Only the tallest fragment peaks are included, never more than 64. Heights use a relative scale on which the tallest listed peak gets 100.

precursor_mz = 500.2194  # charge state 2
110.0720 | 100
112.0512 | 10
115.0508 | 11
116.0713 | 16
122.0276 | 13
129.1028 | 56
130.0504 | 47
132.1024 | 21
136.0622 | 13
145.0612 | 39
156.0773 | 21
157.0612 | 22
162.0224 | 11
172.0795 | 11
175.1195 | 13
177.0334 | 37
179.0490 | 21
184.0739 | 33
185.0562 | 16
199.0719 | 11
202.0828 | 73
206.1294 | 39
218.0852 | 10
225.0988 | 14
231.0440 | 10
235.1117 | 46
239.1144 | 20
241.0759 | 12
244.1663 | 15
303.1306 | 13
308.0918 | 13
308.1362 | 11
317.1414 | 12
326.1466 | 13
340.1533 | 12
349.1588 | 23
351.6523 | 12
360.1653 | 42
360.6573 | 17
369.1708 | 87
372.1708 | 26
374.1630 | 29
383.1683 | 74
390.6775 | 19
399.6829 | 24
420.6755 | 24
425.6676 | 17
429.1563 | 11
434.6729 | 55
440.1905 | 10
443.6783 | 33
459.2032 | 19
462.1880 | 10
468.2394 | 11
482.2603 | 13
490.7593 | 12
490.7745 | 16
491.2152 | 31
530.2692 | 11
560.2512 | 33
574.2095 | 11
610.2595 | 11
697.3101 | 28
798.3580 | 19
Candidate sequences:
  SNTHTSHCL, probability 99%
PTMs: none
Theoretical neutral mass: 998.4240 Da
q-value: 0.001
Source protein: Selenium-binding protein 2 (Selenbp2, Q63836)
Position in protein: 134-142
Protein's organism: Mus musculus
Measured neutral mass: 998.424 Da
Interpreted peaks:
immonium H 110.0720
y(1) 132.1024
b(2)-H2O 184.0739
b(2)-NH3 185.0562
b(2) 202.0828
int(SH) 225.0988
y(2) 235.1117
int(TH) 239.1144
int(HC) 241.0759
b(3) 303.1306
int(HTS-H2O) 308.1362
int(HTS) 326.1466
y(6)-H2O 2+ 340.1533
y(6) 2+ 349.1588
y(3) 372.1708
b(7)-H2O 2+ 374.1630
b(7) 2+ 383.1683
y(7)-H2O 2+ 390.6775
y(7) 2+ 399.6829
b(8)-H2O 2+ 425.6676
int(TSHC) 429.1563
b(8) 2+ 434.6729
b(4) 440.1905
y(4) 459.2032
p-H2O 2+ 491.2152
y(5) 560.2512
b(6)-H2O 610.2595
y(6) 697.3101
y(7) 798.3580

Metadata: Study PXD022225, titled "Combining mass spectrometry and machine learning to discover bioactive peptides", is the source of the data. The biological source of the sample is Mus musculus. Experimental condition: material: liver; strain: C57BL/KS; genotype: Lepr db/+; health: lean control; time: age 15 weeks. Enzyme: none (no digestion step). Fragmentation method: HCD.